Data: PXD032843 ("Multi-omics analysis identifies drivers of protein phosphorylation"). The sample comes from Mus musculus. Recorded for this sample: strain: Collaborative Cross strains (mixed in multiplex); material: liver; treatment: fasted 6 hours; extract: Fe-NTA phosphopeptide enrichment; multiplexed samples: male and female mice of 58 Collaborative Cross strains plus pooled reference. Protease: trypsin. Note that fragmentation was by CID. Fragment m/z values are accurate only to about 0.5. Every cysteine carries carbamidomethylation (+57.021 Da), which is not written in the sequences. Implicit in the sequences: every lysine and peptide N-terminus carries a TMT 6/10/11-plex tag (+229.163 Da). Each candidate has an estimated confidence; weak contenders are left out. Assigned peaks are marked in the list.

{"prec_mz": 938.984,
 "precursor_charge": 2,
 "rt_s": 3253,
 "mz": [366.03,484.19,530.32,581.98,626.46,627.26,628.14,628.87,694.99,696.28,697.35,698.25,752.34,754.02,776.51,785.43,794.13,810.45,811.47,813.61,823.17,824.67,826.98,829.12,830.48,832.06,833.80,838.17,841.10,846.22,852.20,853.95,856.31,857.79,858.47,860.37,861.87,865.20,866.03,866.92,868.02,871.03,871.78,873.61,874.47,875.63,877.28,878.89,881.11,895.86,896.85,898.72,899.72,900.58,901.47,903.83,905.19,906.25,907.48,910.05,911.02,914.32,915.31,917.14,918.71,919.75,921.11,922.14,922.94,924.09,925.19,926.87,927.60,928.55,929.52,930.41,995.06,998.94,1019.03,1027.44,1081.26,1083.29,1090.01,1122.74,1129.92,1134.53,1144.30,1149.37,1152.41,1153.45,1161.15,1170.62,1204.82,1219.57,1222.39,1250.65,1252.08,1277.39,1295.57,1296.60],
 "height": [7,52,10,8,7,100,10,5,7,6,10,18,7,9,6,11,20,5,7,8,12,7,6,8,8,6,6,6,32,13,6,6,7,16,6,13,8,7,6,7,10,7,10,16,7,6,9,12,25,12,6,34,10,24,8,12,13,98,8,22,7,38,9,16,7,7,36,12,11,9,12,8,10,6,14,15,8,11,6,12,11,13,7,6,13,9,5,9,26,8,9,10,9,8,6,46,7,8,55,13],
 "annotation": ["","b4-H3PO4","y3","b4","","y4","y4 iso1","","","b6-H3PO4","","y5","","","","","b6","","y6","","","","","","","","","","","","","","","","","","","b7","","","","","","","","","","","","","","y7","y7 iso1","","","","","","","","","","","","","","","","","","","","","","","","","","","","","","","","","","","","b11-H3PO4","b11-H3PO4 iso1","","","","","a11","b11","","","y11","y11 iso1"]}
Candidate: GGGT[Phospho]PDANSLAPPGK
Chance of being right: 99%
Chemical formula: C72[13C]8H132N19[15N]2O28P | Monoisotopic mass: 1875.9497 Da | Source protein: Pygopus 2 (Pygo2, Q80V76) | Stretches of unproven order: G1-T4, P5-D6, P13-K15